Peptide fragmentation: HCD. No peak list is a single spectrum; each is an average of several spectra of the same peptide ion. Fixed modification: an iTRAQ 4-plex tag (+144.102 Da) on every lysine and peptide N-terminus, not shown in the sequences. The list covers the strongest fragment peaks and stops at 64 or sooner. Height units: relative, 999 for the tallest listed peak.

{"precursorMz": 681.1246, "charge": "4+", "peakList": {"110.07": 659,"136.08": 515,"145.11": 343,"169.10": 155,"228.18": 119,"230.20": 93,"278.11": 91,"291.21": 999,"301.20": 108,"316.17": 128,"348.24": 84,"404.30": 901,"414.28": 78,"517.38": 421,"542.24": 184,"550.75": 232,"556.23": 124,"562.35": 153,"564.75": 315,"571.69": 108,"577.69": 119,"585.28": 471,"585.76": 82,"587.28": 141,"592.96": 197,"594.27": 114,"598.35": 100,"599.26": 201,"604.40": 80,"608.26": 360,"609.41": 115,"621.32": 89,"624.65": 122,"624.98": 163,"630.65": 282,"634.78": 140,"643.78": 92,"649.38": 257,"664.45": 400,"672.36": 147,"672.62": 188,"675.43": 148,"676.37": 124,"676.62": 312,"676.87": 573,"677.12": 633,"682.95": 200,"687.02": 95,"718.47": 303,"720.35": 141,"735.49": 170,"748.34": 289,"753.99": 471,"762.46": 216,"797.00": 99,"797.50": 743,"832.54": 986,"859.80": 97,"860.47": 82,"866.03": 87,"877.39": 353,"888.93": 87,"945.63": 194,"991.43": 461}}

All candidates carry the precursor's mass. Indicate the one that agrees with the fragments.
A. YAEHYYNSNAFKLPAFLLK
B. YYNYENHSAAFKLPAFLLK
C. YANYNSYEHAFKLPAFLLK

Answer B: YYNYENHSAAFKLPAFLLK. Counting the matched b and y ions gives 14 for A, 24 for B and 14 for C.

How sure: near certain
Peaks accounted for: {"y1": 291.21, "y2": 404.30, "y3": 517.38, "y4": 664.45, "y5": 735.49, "y6": 832.54, "y7": 945.63, "y8 2+": 609.41, "y9 2+": 682.95, "y10 2+": 718.47, "y11 2+": 753.99, "y12 2+": 797.50, "y13 2+": 866.03, "y13 3+": 577.69, "b3": 585.28, "b4": 748.34, "b5": 877.39, "b6": 991.43, "b7 2+": 564.75, "b8 2+": 608.26, "b9 2+": 643.78, "b12 2+": 888.93, "b12 3+": 592.96, "b13 3+": 630.65, "b7-NH3 2+": 556.23, "b8-H2O 2+": 599.26, "b9-H2O 2+": 634.78, "a4": 720.35, "parent-H2O 4+": 676.62, "parent-NH3 4+": 676.87, "int(PA)": 169.10, "int(YN)": 278.11, "int(PAF)": 316.17, "int(AAFK)": 562.35, "int(AFKL)": 604.40, "immonium H": 110.07, "immonium Y": 136.08, "tag ion": 145.11, "parent-NH3 4+ 13C": 677.12}